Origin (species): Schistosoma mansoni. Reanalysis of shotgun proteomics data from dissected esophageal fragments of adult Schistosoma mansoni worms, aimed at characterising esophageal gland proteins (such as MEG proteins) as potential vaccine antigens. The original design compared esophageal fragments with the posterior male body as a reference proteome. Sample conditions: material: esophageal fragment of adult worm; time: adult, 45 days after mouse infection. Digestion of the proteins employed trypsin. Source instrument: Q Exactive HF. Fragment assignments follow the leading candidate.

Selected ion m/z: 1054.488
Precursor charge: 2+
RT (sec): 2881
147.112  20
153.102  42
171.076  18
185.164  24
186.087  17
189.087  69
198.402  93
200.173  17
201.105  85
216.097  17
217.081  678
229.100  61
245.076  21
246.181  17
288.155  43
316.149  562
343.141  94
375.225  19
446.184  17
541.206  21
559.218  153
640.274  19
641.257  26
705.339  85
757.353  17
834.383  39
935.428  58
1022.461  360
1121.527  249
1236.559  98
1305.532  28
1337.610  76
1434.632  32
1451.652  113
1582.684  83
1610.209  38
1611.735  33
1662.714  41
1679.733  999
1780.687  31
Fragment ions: 147.112 = y(1), 246.181 = y(2), 375.225 = y(3), 705.339 = y(6), 834.383 = y(7), 935.428 = y(8), 1022.461 = y(9), 1121.527 = y(10), 1236.559 = y(11), 1337.610 = y(12), 1451.652 = y(13), 1582.684 = y(14), 1679.733 = y(15), 217.081 = b(2), 316.149 = b(3), 1434.632 = y(13)-NH3, 1662.714 = y(15)-NH3, 189.087 = a(2), 288.155 = a(3), 201.105 = internal-PM-CO, 216.097 = internal-NT, 229.100 = internal-PM, 245.076 = internal-DE, 343.141 = internal-PMN, 446.184 = internal-TENT, 559.218 = internal-PMNTD
First choice: SEVIPMNTDVSTENTDEVK (confidence 99%)
Modifications: none
Elemental formula: C86H142N22O37S
Monoisotopic mass: 2106.9627 Da
Bond coverage: 15 of 18
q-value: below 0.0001
Order not shown by the fragments: S1-E2, N14-D16